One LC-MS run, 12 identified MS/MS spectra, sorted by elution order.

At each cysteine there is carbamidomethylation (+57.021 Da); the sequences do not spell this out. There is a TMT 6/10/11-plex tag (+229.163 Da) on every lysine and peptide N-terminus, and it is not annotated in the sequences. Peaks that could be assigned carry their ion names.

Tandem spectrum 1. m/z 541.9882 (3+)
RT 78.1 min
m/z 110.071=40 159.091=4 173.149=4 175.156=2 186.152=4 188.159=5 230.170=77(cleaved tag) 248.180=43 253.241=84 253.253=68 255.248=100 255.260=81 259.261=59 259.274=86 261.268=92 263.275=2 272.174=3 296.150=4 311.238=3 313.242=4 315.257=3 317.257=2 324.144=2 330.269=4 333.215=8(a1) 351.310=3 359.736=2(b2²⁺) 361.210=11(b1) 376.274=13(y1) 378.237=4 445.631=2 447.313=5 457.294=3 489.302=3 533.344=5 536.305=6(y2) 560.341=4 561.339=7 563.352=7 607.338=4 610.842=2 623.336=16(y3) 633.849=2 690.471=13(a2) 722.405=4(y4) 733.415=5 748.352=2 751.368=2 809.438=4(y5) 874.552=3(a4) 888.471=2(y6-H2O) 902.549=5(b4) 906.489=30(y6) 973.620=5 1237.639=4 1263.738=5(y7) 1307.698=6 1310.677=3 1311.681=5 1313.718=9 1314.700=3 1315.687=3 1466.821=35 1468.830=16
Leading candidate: MKPSVSCK [fairly confident, 90%]
Mass error: -1.8 ppm
Intensity explained: 19%
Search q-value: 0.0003

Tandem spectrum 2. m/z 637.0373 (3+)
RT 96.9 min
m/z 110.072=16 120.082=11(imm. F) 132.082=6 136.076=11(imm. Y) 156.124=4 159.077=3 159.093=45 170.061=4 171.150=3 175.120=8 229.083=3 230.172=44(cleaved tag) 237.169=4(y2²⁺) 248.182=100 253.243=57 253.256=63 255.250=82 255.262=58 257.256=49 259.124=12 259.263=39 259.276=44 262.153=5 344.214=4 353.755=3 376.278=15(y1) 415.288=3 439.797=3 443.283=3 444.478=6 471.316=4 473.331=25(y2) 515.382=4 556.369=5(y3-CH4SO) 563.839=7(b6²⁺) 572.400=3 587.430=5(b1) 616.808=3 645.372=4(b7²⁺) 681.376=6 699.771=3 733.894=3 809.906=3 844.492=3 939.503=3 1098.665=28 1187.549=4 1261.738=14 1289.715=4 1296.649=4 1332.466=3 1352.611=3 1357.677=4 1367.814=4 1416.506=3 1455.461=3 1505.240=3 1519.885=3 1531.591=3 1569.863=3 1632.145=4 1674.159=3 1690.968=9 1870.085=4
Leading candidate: KFATGYYM[Oxidation]PK [fairly confident, 90%]
Mass error: +5.9 ppm
Intensity explained: 15%
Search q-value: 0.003

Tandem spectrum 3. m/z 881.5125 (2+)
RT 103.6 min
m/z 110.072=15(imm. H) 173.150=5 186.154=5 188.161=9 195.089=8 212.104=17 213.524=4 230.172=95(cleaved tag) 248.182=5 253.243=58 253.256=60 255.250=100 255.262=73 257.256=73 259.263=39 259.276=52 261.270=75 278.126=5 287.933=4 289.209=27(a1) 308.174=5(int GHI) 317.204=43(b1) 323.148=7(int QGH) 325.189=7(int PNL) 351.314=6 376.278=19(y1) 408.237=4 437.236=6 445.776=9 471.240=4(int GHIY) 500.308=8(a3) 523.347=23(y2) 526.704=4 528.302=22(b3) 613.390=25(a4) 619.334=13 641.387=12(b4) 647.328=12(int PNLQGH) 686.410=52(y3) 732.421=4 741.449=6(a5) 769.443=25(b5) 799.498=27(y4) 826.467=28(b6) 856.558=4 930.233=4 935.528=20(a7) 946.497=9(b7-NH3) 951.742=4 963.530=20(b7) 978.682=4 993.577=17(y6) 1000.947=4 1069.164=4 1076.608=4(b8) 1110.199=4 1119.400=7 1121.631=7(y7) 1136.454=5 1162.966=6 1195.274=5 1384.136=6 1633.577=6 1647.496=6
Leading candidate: SPNLQGHIYFK [confident, 99%]
Mass error: +7.1 ppm
Intensity explained: 43%
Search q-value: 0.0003

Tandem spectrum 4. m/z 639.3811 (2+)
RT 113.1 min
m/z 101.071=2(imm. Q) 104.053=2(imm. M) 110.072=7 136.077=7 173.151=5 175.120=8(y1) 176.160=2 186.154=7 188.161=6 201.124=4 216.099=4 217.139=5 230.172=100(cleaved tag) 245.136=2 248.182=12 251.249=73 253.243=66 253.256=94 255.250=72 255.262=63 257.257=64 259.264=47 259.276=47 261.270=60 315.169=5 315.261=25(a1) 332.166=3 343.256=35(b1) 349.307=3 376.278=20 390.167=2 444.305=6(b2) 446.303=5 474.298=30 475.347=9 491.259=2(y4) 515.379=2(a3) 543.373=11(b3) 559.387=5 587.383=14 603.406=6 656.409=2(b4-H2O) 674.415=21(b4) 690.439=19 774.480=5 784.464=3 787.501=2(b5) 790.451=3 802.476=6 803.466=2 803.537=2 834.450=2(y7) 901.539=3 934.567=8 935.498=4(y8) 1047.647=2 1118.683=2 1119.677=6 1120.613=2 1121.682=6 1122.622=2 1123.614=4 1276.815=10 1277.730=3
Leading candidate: LTVMITQSR [fairly confident, 90%]
Mass error: +7.9 ppm
Intensity explained: 21%
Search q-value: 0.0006

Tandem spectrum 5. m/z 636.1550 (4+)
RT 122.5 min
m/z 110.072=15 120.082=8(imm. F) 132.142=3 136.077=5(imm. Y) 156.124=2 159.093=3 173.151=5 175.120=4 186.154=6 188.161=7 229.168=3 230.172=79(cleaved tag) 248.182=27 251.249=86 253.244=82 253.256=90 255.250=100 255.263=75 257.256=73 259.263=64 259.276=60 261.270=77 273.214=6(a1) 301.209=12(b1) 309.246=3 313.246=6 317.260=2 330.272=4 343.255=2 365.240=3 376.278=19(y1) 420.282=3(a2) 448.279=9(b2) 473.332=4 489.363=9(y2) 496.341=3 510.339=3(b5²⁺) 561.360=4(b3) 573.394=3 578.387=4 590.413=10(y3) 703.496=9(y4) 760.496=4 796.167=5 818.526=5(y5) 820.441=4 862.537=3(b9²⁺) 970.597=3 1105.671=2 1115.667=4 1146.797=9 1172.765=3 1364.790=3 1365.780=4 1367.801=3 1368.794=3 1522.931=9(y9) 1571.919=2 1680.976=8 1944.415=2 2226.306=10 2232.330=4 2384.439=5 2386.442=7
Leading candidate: AFLKTPYSKDITLK [fairly confident, 90%]
Mass error: +6.1 ppm
Intensity explained: 18%
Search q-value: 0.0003

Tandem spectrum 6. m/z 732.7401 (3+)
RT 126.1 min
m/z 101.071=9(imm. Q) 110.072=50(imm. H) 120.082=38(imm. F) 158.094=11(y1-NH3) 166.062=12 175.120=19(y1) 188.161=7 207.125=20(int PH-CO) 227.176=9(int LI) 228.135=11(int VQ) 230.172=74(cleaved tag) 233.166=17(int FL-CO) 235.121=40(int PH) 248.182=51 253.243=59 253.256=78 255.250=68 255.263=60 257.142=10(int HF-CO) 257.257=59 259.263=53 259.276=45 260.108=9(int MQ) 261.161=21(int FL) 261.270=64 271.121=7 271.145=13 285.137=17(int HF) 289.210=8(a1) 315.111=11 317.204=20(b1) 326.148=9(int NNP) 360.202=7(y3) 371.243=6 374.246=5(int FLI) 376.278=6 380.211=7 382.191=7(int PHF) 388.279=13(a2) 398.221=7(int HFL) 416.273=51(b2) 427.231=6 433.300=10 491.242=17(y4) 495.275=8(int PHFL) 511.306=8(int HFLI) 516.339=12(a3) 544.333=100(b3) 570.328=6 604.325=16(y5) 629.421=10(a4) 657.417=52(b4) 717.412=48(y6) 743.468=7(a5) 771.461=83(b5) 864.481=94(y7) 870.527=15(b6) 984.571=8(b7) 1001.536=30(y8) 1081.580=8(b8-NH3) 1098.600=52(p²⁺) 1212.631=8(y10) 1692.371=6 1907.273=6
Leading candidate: SVQLNVNNPHFLIMQGR [confident, 99%]
Mass error: +6.8 ppm
Intensity explained: 62%
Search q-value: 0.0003

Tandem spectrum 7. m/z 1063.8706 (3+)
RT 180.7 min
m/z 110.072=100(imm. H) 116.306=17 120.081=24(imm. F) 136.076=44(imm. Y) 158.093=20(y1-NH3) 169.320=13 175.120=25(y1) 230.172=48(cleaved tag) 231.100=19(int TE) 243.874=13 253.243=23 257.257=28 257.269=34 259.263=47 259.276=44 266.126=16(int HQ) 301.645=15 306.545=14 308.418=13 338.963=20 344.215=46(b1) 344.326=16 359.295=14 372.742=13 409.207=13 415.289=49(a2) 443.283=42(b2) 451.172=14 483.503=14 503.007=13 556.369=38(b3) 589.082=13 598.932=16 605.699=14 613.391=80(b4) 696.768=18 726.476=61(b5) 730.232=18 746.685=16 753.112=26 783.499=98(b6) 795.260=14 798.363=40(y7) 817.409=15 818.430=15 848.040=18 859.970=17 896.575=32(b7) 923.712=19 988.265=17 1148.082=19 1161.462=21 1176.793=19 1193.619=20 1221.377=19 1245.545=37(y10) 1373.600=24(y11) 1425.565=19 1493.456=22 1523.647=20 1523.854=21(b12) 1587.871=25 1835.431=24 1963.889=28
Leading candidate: NVLGIGLTESFYGVHQNWFGQMYSGR [fairly confident, 90%]
Mass error: +6.1 ppm
Intensity explained: 51%
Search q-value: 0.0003

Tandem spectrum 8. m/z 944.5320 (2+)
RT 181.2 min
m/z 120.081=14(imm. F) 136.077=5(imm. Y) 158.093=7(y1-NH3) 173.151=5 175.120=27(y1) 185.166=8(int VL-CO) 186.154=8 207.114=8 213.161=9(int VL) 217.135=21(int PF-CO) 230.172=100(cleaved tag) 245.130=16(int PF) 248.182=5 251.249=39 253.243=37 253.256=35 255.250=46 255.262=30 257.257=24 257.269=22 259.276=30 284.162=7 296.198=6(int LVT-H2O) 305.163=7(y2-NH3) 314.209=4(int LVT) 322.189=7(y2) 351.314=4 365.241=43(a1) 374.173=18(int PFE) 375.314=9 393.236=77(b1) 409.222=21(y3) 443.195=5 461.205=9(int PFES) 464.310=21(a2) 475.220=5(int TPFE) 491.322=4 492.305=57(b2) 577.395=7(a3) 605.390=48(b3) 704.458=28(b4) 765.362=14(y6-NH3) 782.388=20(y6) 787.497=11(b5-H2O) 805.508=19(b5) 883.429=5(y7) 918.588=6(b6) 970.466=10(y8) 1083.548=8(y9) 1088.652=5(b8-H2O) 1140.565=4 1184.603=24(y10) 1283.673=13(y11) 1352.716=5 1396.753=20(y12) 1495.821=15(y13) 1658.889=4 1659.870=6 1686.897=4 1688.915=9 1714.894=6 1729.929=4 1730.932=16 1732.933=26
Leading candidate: YVLVTLSTPFESFR [confident, 99%]
Mass error: +7.9 ppm
Intensity explained: 65%
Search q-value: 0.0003

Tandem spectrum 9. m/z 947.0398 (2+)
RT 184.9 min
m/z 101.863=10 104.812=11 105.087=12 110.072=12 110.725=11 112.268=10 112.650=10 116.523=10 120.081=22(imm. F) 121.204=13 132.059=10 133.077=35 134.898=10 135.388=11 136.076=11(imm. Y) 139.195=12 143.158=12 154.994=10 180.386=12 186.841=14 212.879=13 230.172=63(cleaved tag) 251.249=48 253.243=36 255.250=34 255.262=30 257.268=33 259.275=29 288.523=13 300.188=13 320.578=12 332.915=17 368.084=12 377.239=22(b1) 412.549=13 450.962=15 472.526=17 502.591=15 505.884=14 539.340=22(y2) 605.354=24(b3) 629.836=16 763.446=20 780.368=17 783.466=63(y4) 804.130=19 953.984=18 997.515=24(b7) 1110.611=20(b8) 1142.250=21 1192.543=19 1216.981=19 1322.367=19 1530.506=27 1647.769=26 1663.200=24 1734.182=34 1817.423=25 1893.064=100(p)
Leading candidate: FIDSGFTLPFYK [fairly confident, 90%]
Mass error: +8.5 ppm
Intensity explained: 29%
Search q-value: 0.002

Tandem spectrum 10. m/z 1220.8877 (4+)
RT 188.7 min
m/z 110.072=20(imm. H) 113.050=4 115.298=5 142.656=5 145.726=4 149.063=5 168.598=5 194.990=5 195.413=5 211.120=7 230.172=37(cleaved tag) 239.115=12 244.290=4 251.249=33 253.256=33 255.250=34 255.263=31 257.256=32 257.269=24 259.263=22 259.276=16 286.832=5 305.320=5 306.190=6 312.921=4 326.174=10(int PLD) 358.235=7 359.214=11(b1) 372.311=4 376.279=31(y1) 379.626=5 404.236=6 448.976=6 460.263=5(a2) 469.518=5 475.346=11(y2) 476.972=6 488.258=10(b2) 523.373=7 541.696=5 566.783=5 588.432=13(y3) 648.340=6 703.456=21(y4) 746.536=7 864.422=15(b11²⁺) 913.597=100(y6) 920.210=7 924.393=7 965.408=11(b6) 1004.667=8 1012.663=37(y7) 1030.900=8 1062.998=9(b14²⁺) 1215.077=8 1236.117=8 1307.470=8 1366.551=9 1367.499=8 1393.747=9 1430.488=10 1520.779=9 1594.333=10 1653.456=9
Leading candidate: EETSCEFGSNKYYALCGFGGLLSCGITHTAVVPLDLVK [fairly confident, 90%]
Mass error: +7.6 ppm
Intensity explained: 41%
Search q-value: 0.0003

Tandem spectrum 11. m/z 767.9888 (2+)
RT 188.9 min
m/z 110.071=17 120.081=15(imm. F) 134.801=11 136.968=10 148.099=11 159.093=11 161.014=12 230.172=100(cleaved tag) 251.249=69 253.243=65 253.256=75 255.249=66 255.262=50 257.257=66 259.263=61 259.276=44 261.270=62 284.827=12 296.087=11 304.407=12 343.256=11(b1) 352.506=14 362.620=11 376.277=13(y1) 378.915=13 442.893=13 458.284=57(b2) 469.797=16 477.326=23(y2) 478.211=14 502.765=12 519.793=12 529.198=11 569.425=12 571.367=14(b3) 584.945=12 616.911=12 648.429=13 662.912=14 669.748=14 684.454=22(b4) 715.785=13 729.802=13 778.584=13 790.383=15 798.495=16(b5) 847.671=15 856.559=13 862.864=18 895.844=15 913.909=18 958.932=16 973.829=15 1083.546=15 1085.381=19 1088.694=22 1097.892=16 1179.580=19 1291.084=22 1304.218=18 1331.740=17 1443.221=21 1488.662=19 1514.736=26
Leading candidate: IDLLNFITK [fairly confident, 90%]
Mass error: +6.1 ppm
Intensity explained: 18%
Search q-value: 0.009

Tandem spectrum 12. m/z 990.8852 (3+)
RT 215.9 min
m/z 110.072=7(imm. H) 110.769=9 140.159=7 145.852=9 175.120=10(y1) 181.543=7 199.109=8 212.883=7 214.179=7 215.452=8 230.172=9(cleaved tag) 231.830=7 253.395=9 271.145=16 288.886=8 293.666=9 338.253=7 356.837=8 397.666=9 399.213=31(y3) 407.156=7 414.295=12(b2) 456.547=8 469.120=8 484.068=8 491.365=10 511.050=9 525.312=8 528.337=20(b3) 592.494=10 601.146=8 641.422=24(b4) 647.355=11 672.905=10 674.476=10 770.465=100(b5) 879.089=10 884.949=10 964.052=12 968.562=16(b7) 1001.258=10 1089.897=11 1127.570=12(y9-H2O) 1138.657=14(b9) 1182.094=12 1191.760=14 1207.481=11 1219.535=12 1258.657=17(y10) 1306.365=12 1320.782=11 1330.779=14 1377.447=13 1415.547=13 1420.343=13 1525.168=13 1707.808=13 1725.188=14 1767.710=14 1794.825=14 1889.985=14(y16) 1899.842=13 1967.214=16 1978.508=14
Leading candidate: AINIEPTLGIYANLIQLIYNDHSR [fairly confident, 90%]
Mass error: +5.4 ppm
Intensity explained: 35%
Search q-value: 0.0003

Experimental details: The sample was prepared from Mytilus galloprovincialis. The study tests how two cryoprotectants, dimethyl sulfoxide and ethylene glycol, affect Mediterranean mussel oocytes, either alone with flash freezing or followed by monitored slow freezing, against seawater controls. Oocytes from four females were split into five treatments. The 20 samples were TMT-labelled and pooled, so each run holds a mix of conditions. Sample details: material: oocytes; multiplexed conditions: seawater control, DMSO 1.5 M, ethylene glycol 1.5 M, each cryoprotectant with flash freezing or monitored slow freezing; fraction: 8. Protein cleavage by trypsin. Instrument = LTQ Orbitrap Elite.